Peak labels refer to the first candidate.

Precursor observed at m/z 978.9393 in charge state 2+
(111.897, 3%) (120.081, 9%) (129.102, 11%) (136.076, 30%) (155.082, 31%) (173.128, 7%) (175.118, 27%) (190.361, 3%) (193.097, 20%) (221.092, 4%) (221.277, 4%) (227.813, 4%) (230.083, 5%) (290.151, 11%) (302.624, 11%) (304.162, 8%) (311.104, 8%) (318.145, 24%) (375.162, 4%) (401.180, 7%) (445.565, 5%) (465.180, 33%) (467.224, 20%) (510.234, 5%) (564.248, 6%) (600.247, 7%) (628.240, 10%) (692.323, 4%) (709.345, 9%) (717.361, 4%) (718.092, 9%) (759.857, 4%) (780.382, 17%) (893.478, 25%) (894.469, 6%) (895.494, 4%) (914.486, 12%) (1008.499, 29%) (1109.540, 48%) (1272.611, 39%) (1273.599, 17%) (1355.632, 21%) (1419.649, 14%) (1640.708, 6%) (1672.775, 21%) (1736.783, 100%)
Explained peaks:
- y1, 175.118
- y2, 304.162
- y3, 467.224
- y5, 709.345
- y6, 780.382
- y7, 893.478
- y8, 1008.499
- y9, 1109.540
- y10, 1272.611
- y11, 1419.649
- y14, 1736.783
- b2, 221.092
- b3, 318.145
- b4, 375.162
- y5-NH3, 692.323
- y14-CH4SO, 1672.775
- a2, 193.097
- a3, 290.151
- int(PG), 155.082
- int(YM[+15.9949]), 311.104
- int(PGYM[+15.9949]), 465.180
- int(PGYM[+15.9949]Y), 628.240
- immonium Y, 136.076
Putative peptide: GYPGYM[+15.9949]YTDLAT[+27.9949]IYER 85%; or another sequence or form 15%
Theoretical neutral mass: 1955.8611 Da
Mass error: +1.5 ppm
Precursor neutral mass: 1955.864 Da

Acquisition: Material from Brachypodium distachyon was analysed. Sample conditions: material: leaf; health: healthy; extract: co-immunoprecipitation eluate, in-gel trypsin digest. Proteins were proteolysed with trypsin. Spectra from Q Exactive HF. Fragment m/z values are singly charged equivalents where a charge could be assigned, and as recorded otherwise.